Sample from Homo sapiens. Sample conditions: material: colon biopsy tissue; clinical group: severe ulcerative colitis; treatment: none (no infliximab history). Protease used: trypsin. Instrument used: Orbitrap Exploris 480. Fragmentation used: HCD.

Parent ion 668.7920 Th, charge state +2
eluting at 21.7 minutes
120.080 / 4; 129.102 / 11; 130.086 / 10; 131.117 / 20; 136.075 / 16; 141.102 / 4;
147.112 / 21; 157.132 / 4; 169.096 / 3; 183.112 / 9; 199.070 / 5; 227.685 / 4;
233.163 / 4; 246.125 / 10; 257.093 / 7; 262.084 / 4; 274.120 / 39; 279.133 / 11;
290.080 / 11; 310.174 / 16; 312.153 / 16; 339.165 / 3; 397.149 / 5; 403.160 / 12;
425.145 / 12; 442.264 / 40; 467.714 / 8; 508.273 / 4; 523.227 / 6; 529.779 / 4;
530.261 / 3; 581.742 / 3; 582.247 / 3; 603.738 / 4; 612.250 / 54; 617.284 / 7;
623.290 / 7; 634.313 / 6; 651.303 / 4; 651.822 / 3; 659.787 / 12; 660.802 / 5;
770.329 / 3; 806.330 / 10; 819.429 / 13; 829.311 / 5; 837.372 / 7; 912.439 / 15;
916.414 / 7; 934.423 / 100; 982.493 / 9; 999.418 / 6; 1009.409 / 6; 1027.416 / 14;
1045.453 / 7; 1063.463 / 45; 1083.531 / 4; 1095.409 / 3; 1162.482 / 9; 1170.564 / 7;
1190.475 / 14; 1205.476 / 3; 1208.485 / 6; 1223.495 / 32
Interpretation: not identified
Precursor neutral mass: 1335.569 Da